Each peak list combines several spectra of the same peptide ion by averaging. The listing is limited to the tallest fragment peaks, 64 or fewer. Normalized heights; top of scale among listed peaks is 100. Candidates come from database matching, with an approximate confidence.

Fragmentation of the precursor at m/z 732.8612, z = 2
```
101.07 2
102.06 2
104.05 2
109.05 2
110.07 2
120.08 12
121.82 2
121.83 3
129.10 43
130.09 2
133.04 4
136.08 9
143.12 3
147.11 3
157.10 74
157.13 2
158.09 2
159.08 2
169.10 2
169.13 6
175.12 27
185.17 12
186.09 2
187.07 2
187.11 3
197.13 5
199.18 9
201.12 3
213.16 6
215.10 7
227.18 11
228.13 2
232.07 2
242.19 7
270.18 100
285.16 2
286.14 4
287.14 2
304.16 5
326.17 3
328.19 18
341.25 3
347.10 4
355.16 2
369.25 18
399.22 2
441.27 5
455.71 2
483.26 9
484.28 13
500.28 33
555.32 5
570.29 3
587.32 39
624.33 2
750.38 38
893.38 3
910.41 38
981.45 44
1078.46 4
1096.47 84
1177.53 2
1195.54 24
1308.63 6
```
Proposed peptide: [+43.0058]-LLVDAC[+57.0215]YSPVER
Estimated confidence: 0.99
Modified residues: carbamylation on the N-terminus and carbamidomethylation on C6
Molecular formula: C63H101N17O21S
Calculated mass: 1463.7079 Da
Explained intensity: 91%
Bond coverage: 10 of 11
Protein's organism: Escherichia coli
Order taken from the database: P9-V10
Annotation: 102.06 [E immonium], 129.10 [a1], 133.04 [C(cam) immonium], 136.08 [Y immonium], 157.10 [b1], 158.09 [y1-NH3], 159.08 [internal DA-CO], 169.13 [internal PV-CO], 175.12 [y1], 185.17 [internal LV-CO], 187.07 [internal DA], 187.11 [internal VD-CO], 197.13 [internal PV], 213.16 [internal LV], 215.10 [internal VD], 232.07 [internal AC[+57.0215]], 242.19 [a2], 270.18 [b2], 286.14 [internal VDA], 287.14 [y2-NH3], 304.16 [y2], 326.17 [internal PVE], 328.19 [internal LVD], 341.25 [a3], 347.10 [internal DAC[+57.0215]], 369.25 [b3], 399.22 [internal LVDA], 455.71 [y7++], 483.26 [y4-NH3], 484.28 [b4], 500.28 [y4], 555.32 [b5], 570.29 [y5-NH3], 587.32 [y5], 750.38 [y6], 893.38 [y7-NH3], 910.41 [y7], 981.45 [y8], 1078.46 [y9-H2O], 1096.47 [y9], 1177.53 [y10-H2O], 1195.54 [y10], 1308.63 [y11]

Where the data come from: This one is from Escherichia coli. Precursors were fragmented using HCD.